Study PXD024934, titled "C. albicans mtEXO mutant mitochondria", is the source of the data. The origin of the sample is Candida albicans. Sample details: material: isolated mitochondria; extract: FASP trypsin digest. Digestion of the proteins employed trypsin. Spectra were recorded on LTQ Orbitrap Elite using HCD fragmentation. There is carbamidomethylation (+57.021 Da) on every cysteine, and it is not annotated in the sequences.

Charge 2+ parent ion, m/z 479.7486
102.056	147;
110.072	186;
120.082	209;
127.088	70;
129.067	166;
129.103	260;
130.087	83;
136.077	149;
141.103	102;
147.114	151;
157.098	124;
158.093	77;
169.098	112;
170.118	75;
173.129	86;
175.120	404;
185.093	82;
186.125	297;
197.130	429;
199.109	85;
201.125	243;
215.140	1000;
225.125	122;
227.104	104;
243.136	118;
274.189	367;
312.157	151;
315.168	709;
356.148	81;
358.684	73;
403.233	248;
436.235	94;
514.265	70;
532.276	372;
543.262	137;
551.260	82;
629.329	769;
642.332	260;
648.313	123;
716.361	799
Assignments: y1 +R = 175.120, y2 +V = 274.189, y3 +E = 403.233, y4 +E = 532.276, y5 +P = 629.329, y5^2 = 315.168, y6 +S = 716.361, y6^2 = 358.684, b2 +EI = 243.136, y1-17 = 158.093, y4-18 = 514.265, b2-18 = 225.125, b3-18 = 312.157, a1 = 102.056, a2 = 215.140, internal-SP-28 = 157.098, internal-IS-28 = 173.129, internal-SP = 185.093, internal-PE-28 = 199.109, internal-IS = 201.125, internal-PE = 227.104, internal-PEE = 356.148
Best candidate: EISPEEVR (prob. 0.99)
Mods: none
Molecular formula: C40H67N11O16
Calculated monoisotopic mass: 957.4767 Da
Explained intensity: 68%
Bond coverage: 6 of 7
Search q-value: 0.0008
Species: Candida albicans
Order not shown by the fragments: E1-I2